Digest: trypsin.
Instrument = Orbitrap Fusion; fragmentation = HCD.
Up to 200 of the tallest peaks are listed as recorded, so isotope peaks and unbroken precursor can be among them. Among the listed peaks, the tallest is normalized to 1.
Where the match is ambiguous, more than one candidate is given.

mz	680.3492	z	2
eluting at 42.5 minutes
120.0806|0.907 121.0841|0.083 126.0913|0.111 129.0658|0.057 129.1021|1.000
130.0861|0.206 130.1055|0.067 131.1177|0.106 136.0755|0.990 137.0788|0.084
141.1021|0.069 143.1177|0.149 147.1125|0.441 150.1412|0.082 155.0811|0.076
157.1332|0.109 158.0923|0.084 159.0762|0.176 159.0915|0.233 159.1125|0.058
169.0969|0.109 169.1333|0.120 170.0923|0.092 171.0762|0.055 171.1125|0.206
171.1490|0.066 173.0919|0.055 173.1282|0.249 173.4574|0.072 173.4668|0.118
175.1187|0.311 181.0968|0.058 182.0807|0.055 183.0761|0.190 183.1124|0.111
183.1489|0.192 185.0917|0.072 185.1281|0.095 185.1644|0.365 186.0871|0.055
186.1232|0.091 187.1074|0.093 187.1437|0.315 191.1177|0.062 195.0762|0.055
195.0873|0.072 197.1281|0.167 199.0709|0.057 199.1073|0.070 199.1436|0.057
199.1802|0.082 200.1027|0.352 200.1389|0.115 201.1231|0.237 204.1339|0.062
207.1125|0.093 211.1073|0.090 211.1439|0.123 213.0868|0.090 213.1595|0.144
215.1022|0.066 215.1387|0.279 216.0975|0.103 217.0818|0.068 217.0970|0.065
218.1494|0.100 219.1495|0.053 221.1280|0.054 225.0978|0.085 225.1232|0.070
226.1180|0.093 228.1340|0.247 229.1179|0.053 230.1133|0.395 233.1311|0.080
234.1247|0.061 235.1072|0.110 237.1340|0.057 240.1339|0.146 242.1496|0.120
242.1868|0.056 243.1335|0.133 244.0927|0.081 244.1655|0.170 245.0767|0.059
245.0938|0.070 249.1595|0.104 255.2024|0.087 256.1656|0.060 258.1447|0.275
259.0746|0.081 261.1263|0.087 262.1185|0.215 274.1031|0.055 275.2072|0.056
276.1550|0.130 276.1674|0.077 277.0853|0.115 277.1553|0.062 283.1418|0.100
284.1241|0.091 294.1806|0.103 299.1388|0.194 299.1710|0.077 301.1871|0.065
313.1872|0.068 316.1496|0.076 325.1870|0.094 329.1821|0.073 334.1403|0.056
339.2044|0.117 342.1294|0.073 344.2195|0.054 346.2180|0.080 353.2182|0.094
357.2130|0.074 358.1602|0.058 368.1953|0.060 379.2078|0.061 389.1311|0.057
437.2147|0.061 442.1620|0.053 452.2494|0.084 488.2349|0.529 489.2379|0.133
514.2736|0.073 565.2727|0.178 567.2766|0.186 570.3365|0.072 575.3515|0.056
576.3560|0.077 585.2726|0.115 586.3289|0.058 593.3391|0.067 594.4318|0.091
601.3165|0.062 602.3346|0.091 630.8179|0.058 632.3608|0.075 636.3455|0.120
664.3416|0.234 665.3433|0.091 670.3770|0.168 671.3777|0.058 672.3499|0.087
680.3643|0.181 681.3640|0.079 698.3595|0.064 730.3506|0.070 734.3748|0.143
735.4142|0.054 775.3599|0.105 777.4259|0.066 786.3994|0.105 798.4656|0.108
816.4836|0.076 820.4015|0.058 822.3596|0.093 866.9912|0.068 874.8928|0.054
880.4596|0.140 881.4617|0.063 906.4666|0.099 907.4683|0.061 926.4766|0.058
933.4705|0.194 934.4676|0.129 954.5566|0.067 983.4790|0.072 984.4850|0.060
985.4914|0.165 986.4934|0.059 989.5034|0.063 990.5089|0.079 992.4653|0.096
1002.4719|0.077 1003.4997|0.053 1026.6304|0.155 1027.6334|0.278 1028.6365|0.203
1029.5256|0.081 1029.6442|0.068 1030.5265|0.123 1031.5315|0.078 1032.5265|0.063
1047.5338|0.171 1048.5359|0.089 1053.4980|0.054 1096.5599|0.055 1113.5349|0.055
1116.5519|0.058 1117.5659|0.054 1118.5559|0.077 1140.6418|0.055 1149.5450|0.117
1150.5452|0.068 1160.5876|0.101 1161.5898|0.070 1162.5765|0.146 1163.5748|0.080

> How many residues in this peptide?
It has 12 residues.

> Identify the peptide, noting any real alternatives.
AQLNFNALPDEK (secure)

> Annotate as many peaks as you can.
129.1021 is y(1)-H2O, 120.0806 is immonium F, 488.2349 is y(4), 147.1125 is y(1), 200.1027 is b(2), 258.1447 is y(2)-H2O, 130.0861 is y(1)-NH3, 933.4705 is y(8), 183.0761 is b(2)-NH3, 489.2379 is y(4) isotope, 276.1550 is y(2), 934.4676 is y(8) isotope, 786.3994 is y(7), 1160.5876 is y(10), 672.3499 is y(6), 121.0841 is immonium F isotope, 299.1710 is NAL internal, 342.1294 is PDE internal, 1161.5898 is y(10) isotope, 313.1872 is b(3), 130.1055 is y(1)-H2O isotope, 601.3165 is y(5)
Probable second peptide in the scan: HGLEQVIEM[Oxidation]PLNADEQAK, charge 3, m/z 680.00; its peaks: 195.0873 is b(2), 218.1494 is y(2), 437.2147 is b(4), 565.2727 is b(5), 664.3416 is b(6), 775.3599 is y(7), 777.4259 is b(7), 906.4666 is b(8), 985.4914 is y(9), 1053.4980 is b(9)